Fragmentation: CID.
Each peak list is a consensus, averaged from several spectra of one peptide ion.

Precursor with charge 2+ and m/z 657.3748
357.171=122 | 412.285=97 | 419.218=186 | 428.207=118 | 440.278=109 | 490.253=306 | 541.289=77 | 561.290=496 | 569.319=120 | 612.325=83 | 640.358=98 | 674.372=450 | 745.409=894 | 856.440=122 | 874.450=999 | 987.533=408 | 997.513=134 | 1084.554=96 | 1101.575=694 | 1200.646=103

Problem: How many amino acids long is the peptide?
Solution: It has 13 residues.

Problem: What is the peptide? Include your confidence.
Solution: IVNLEALAAGTNK (secure)

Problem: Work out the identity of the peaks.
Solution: 874.45 (y9), 745.41 (y8), 1101.58 (y11), 561.29 (y6), 674.37 (y7), 987.53 (y10), 490.25 (y5), 419.22 (y4), 856.44 (y9-H2O), 357.17 (NLE internal), 569.32 (b5), 428.21 (NLEA internal), 440.28 (b4), 1200.65 (y12), 640.36 (b6), 412.29 (a4), 1084.55 (y11-NH3)

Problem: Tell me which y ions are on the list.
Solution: y4, y5, y6, y7, y8, y9, y10, y11 and y12.

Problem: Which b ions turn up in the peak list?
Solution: b4, b5 and b6.

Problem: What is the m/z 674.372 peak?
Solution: m/z 674.372 is identified as y7, representing the last 7 residues (LAAGTNK), charge 1+.

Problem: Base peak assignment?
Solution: m/z 874.450 is assigned as y9, that is, the last 9 residues (EALAAGTNK), charge 1+.